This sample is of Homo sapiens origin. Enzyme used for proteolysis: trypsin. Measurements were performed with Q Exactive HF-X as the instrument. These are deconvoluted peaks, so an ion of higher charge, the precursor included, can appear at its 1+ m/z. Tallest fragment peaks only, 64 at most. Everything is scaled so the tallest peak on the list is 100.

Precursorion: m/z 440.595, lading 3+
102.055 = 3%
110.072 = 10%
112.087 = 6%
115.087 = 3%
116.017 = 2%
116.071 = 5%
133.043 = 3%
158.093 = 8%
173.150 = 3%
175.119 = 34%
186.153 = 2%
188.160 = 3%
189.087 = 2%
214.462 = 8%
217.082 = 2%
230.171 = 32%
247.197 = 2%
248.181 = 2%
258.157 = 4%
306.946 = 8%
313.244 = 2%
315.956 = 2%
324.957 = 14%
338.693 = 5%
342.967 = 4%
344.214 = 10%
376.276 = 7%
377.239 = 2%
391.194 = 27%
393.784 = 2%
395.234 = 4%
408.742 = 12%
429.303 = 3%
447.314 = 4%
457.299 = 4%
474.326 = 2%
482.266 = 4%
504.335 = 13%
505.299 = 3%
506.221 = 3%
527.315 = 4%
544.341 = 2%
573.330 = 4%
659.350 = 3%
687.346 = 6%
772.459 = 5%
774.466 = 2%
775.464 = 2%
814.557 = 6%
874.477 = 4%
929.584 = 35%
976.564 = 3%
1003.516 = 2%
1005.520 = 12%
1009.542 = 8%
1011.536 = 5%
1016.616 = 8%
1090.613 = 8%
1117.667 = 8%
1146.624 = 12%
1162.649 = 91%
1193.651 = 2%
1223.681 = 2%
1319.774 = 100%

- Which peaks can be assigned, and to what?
  1319.774 precursor+, 929.584 b4+, 175.119 y1+, 230.171 tag ion, 391.194 y3+, 344.214 b1+, 1016.616 b5+, 158.093 y1-NH3+, 112.087 immonium R-NH3, 814.557 b3+, 573.330 b6++, 457.299 b2+, 429.303 a2+, 102.055 immonium E, 506.221 y4+, 976.564 y6+

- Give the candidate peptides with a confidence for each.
  [TMT6plex]-NLK[TMT6plex]DSER
Certainty: 99%
Alternatives: nothing close

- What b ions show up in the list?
  b1, b2, b3, b4, b5 and b6.

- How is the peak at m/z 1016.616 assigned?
  That's b5+ at m/z 1016.616, in other words the first 5 residues (NLKDS), charge 1+.

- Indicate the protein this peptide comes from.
  Divergent protein kinase domain 2A (DIPK2A, Q8NDZ4), residues 196 to 202.

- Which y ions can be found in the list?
  y1, y3, y4 and y6.